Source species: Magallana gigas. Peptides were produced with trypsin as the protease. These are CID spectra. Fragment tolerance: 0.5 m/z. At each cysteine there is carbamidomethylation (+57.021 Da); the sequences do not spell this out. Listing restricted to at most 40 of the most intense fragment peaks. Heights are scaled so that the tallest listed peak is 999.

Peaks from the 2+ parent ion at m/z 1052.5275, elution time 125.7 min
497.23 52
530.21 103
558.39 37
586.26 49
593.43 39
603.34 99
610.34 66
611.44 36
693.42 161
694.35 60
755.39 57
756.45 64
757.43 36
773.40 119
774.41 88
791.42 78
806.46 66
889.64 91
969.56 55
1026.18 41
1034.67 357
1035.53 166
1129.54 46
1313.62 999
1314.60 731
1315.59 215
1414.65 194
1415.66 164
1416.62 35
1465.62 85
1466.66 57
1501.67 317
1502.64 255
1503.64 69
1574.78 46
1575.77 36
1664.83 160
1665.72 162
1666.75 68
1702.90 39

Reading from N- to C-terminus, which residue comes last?
Arginine (R).

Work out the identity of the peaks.
* 530.21 = y4
* 586.26 = b5-NH3
* 603.34 = b5
* 693.42 = y5
* 694.35 = y5 iso1
* 773.40 = b7-H2O
* 791.42 = b7
* 806.46 = y6
* 889.64 = y14++
* 969.56 = y7
* 1129.54 = y8
* 1313.62 = y10
* 1314.60 = y10 iso1
* 1414.65 = y11
* 1415.66 = y11 iso1
* 1501.67 = y12
* 1502.64 = y12 iso1
* 1574.78 = b13
* 1575.77 = b13 iso1
* 1664.83 = y13
* 1665.72 = y13 iso1
* 1702.90 = b14

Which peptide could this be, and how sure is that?
VNLLYSTPSCYLYQLNR [secure]